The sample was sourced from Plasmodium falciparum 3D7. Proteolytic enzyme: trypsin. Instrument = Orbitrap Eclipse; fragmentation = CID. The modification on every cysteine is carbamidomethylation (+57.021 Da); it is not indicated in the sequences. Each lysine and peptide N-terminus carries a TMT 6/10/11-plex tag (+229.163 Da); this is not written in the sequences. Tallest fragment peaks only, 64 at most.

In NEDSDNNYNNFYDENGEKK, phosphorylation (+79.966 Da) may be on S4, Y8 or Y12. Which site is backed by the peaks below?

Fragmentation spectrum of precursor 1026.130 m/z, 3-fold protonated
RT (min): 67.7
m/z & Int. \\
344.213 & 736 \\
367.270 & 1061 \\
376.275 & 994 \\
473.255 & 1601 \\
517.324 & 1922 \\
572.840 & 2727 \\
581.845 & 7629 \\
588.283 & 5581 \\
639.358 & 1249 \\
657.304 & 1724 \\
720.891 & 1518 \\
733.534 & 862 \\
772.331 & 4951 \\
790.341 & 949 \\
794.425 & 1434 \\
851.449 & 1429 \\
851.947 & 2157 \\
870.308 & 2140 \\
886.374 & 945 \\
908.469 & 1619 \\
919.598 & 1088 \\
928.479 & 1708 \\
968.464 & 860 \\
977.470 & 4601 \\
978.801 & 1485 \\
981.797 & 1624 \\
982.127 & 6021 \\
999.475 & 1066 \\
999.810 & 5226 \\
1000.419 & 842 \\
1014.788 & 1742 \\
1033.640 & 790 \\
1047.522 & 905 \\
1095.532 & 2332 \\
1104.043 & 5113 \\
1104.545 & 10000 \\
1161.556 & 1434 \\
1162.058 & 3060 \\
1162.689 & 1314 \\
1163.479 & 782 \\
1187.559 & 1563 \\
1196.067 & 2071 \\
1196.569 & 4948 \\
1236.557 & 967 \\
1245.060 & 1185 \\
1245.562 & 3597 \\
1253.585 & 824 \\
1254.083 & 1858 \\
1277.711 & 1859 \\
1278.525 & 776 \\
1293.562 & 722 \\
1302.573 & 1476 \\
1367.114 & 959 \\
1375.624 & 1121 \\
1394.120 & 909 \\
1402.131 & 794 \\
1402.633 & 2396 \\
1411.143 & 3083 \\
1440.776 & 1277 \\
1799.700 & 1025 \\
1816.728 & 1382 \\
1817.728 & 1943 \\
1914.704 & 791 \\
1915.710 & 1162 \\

The site is S4, that is, NEDS[+79.9663]DNNYNNFYDENGEKK. The fragment evidence, b5 at 870.308, y14 2+ at 1104.043 and y15 2+ at 1161.556, agrees with S4 but not with Y8. When tested against b5 at 870.308, y11 2+ at 908.469 and y14 2+ at 1104.043, the placement at S4 holds and the placement at Y12 does not.

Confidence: confident, 99%
Assignments: 376.275 -> y1; 733.534 -> y2; 367.270 -> y2 2+; 919.598 -> y4; 1033.640 -> y5; 517.324 -> y5 2+; 1162.689 -> y6; 581.845 -> y6 2+; 1277.711 -> y7; 639.358 -> y7 2+; 1440.776 -> y8; 720.891 -> y8 2+; 794.425 -> y9 2+; 851.449 -> y10 2+; 908.469 -> y11 2+; 1104.043 -> y14 2+; 1161.556 -> y15 2+; 1245.060 -> y16 2+; 1302.573 -> y17 2+; 344.213 -> b1; 473.255 -> b2; 588.283 -> b3; 870.308 -> b5; 1914.704 -> b13; 572.840 -> y6-H2O 2+; 1095.532 -> y14-NH3 2+; 1196.067 -> y16-H3PO4 2+; 1253.585 -> y17-H3PO4 2+; 1293.562 -> y17-H2O 2+; 657.304 -> b4-H3PO4; 772.331 -> b5-H3PO4; 886.374 -> b6-H3PO4; 1000.419 -> b7-H3PO4; 1163.479 -> b8-H3PO4; 1816.728 -> b13-H3PO4; 851.947 -> y10 2+ isotope; 1104.545 -> y14 2+ isotope; 1162.058 -> y15 2+ isotope; 1196.569 -> y16-H3PO4 2+ isotope; 1254.083 -> y17-H3PO4 2+ isotope; 1817.728 -> b13-H3PO4 isotope; 1915.710 -> b13 isotope